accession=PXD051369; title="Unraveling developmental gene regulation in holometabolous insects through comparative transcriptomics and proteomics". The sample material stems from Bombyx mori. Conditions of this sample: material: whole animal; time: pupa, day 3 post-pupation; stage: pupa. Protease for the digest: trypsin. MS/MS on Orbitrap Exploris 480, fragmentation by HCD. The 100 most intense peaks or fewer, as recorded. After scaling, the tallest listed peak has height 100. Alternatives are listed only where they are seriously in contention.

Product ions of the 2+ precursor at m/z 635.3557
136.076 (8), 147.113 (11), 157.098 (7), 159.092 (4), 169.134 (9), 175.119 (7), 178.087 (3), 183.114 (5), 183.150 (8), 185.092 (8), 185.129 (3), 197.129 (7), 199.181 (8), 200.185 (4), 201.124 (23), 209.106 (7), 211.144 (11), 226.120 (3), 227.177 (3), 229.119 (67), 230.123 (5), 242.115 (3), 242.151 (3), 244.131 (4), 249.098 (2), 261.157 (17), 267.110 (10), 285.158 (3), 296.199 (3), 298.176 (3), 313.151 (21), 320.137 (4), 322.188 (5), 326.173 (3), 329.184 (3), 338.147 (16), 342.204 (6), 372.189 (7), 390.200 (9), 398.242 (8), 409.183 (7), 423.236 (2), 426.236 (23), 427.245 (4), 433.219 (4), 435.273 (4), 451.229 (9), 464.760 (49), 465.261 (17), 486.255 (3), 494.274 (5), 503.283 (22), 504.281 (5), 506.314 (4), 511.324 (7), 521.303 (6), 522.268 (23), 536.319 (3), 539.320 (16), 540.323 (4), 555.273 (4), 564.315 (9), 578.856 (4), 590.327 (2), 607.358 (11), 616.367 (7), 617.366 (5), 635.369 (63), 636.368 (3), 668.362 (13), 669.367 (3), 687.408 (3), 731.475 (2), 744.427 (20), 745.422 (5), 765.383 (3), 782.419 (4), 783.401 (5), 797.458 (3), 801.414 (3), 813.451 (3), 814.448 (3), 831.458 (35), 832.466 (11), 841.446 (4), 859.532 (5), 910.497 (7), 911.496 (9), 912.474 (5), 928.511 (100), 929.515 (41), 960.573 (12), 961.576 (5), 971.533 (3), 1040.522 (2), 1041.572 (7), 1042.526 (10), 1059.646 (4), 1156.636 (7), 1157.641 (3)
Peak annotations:
y(1) +K: 147.113
y(2) +N: 261.157
y(3) +E: 390.200
y(4) +L: 503.283
y(5) +I: 616.367
y(6) +A: 687.408
y(7) +G: 744.427
y(8) +S: 831.458
y(9) +P: 928.511
y(9)++: 464.760
y(10)++ +I: 521.303
y(11) +D: 1156.636
b(2) +ID: 229.119
b(3) +I: 342.204
y(2)-NH3: 244.131
y(3)-H2O: 372.189
y(4)-NH3: 486.255
y(8)-H2O: 813.451
y(9)-H2O: 910.497
a(2): 201.124
int. PS-CO: 157.098
int. IP-CO: 183.150
int. PS: 185.092
int. AI: 185.129
int. IL-CO: 199.181
int. IP: 211.144
int. IL: 227.177
int. PSG: 242.115
int. GAI: 242.151
int. IPS: 298.176
int. PSGA: 313.151
int. DIP: 326.173
int. SGAI: 329.184
int. PSGAI: 426.236
int. PSGAIL: 539.320
b(2) M+1: 230.123
y(9)++ M+1: 465.261
int. PSGAIL M+1: 540.323
y(5) M+1: 617.366
y(8)-H2O M+1: 814.448
y(8) M+1: 832.466
y(9) M+1: 929.515
y(11) M+1: 1157.641
Best hit: IDIPSGAILENK
Estimated confidence: 99%
Modifications: none; Elemental formula: C56H96N14O19; Calculated monoisotopic mass: 1268.6976 Da; Mass error: -0.6 ppm; Share of listed intensity explained: 61%; Observed mass: 1268.697 Da; Residues the ladder does not order: none